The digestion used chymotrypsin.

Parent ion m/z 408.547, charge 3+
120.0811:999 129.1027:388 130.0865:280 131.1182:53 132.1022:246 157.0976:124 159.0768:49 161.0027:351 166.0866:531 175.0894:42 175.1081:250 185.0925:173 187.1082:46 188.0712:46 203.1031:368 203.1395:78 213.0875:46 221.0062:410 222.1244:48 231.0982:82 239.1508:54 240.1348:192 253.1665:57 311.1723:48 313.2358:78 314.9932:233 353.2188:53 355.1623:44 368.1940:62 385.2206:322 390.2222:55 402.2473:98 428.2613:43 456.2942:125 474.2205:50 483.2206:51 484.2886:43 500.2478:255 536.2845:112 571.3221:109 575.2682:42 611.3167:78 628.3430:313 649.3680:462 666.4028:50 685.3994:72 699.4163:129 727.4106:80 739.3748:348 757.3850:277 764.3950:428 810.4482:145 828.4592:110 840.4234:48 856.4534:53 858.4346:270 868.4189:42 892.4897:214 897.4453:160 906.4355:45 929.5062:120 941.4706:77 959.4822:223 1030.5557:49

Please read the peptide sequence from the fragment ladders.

The precursor ion at m/z 408.547 carries charge 3+, so its neutral mass is 1222.619 Da.

For the y series, read from the C-terminus and start from water plus a proton (19.018):
y1 166.0866: +147.0688 = F
y? 536.2845: +370.1979 = an open gap
y? 649.3680: +113.0835 = L/I
y? 764.3950: +115.0270 = D
y? 892.4897: +128.0947 = K
From the final y ion to the whole peptide (MH+): 331.14 = an open gap

b series, N-terminal end first, starting from the mass of a proton (1.007):
b2 203.1031: +202.0958 = a gap, perhaps A + M, or T + T
b? 575.2682: +372.1651 = a gap consistent with W + W
b? 959.4822: +384.2140 = an open gap
Gap from the last b ion to MH+ - H2O: 246.13 = a gap, perhaps F + V

Joining the ladders at b 203.1031 and y 892.4897: 129.04 = E
Joining the ladders at b 959.4822 and y 536.2845: 271.13 = a gap, perhaps D + R
Joining the ladders at b 959.4822 and y 166.0866: 99.06 = V

These singly charged ions give only part of the sequence: (202.0958 Da)EKDL(271.13 Da)VF. Mass does not tell L from I, so L stands for either.

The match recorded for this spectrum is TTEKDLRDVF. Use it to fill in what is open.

Gap 202.0958 -> TT (202.095)
Gap 271.13 -> RD (271.128)
Calculated mass 1222.619 Da; observed 1222.619 Da.

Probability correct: 99%
Interpreted peaks: y1 166.09; y4 536.28; y5 649.37; y6 764.40; y7 892.49; b2 203.10; b5 575.27; b8 959.48; b2-H2O 185.09; b8-H2O 941.47; a2 175.11; internal DLR 385.22; internal TEKD 474.22; internal LRDV 484.29; internal DLRD 500.25; immonium F 120.08